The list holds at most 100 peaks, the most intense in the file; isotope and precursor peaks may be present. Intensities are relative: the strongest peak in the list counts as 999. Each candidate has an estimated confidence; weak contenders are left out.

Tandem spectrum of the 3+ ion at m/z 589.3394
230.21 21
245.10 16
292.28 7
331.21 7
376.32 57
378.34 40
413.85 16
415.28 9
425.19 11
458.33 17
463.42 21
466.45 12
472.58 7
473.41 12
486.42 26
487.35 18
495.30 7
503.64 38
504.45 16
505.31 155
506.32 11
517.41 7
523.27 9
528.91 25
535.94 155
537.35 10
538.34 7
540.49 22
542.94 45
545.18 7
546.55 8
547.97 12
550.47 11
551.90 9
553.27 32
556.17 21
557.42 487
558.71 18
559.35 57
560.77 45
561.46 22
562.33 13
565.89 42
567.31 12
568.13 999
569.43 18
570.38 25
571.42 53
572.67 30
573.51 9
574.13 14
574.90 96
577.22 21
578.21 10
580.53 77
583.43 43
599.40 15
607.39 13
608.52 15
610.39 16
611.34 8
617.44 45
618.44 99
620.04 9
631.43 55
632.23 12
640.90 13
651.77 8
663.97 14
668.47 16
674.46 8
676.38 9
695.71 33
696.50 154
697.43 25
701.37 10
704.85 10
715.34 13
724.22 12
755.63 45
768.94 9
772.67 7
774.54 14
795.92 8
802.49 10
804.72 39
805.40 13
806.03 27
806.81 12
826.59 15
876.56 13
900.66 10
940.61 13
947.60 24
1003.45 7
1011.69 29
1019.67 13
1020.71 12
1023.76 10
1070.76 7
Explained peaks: 376.32: y(1) | 378.34: y(4)++ | 486.42: b(3) | 505.31: y(2) | 506.32: y(2) isotope | 535.94: y(7)++ | 565.89: b(9)-H2O++ | 574.90: b(9)++ | 618.44: y(3) | 631.43: b(10)++ | 696.50: b(5) | 697.43: b(5) isotope | 755.63: y(4) | 1011.69: b(8)
ID: (tmt)-GQAPLPM(ox)AHIEK(tmt)
Probability: 0.99
Elemental formula: C73[13C]8H134N18[15N]2O21S
Theoretical neutral mass: 1764.9962 Da
Precursor error: +0.1 ppm
Bonds covered: 6 of 11
Source protein: Coiled-coil and C2 domain-containing protein 1B (CC2D1B, Q5T0F9)
Protein positions: 70-81
Precursor neutral mass: 1764.996 Da
Stretches of unproven order: G1-A3, P4-L5, P6-A8

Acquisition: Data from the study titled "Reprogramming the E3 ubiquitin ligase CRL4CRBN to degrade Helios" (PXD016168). In terms of species, the sample is from Homo sapiens. Conditions of this sample: run type: fraction series; strain: Jurkat; material: cells; health: T-cell acute lymphoblastic leukemia cell line; time: 4 hours; tmt channels: vehicle (DMSO) x3, ALV1 1 µM, ALV2 1 µM; fraction: 21. Cleavage enzyme: trypsin. The fragmentation method was CID, and the measurements were made on Orbitrap Fusion Lumos. Fragment tolerance: 0.5 m/z.